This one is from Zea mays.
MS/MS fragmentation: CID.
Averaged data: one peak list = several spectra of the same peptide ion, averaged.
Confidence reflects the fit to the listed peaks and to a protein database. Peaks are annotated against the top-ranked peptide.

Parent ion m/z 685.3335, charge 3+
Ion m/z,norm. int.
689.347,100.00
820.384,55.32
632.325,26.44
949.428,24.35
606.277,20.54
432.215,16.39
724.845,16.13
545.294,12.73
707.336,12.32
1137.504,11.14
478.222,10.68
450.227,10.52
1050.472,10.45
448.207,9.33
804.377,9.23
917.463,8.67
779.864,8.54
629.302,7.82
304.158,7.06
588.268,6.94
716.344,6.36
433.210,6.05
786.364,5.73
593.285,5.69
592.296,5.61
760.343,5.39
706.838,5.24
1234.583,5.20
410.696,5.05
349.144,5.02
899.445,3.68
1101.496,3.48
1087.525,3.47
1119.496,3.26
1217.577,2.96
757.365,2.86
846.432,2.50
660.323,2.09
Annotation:
ion	m/z
y(2)	304.158
GYQ internal	349.144
y(7)++	410.696
y(3)	432.215
VGYQ internal	448.207
a(5)	450.227
b(5)	478.222
y(4)	545.294
b(6)-H2O	588.268
b(6)	606.277
PTLSTE internal	629.302
y(5)	632.325
y(6)	689.347
y(13)++	724.845
y(14)-H2O++	779.864
b(8)-H2O	786.364
b(8)	804.377
y(7)	820.384
b(9)-H2O	899.445
b(9)	917.463
y(8)	949.428
y(9)	1050.472
b(11)-H2O	1087.525
y(10)-H2O	1119.496
y(10)	1137.504
b(12)	1234.583
Best hit: SAVGYQPTLSTEMGSLQER - 0.99
Mods: none; Elemental formula: C86H140N24O32S; Monoisotopic mass: 2052.9786 Da; Intensity explained: 87%; Protein match: ATP synthase subunit beta, chloroplastic (atpB, P00827); Protein's organism: Zea mays